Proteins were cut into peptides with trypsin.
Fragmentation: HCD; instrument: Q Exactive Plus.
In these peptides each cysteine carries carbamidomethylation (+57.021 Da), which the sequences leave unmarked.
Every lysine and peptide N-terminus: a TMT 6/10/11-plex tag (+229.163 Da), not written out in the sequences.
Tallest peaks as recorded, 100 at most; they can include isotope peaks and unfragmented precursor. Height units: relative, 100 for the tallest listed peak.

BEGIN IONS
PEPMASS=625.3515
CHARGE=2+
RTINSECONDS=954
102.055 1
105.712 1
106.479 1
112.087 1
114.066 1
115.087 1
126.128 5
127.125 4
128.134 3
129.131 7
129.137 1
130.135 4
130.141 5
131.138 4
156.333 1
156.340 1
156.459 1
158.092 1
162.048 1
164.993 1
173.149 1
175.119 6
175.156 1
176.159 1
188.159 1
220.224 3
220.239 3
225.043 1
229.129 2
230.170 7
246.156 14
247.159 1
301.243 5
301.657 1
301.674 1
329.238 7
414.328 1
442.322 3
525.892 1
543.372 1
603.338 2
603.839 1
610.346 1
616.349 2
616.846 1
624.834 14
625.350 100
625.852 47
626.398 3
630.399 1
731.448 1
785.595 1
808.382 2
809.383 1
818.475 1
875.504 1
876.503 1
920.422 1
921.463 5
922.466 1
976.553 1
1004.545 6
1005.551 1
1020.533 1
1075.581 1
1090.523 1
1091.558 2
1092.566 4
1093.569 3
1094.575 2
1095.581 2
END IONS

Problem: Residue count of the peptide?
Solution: 10 residues long.

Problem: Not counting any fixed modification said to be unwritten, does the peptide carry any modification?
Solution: Negative.

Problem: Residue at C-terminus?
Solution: Arginine, R.

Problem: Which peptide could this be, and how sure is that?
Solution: VITSTSGEAR (secure, 99%)

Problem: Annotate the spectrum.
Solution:
imm(E) 102.055
imm(R-NH3) 112.087
reporter ion 126.128
reporter ion 127.125
reporter ion 128.134
reporter ion 129.131
reporter ion 129.137
reporter ion 130.135
reporter ion 130.141
reporter ion 131.138
y1-NH3 158.092
y1 175.119
y2-NH3 229.129
intact tag 230.170
y2 246.156
y2 M+1 247.159
a1 301.243
b1 329.238
a2 414.328
b2 442.322
b3 543.372
precursor-H2O^2+ 616.349
precursor-H2O^2+ M+1 616.846
precursor^2+ 625.350
precursor^2+ M+1 625.852
b4 630.399
b5 731.448
y8 808.382
y8 M+1 809.383
b6 818.475
b7 875.504
b7 M+1 876.503
y9 921.463
y9 M+1 922.466
a8 976.553
b8 1004.545
b8 M+1 1005.551
b9 1075.581

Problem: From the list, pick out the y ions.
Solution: y1, y2, y8 and y9.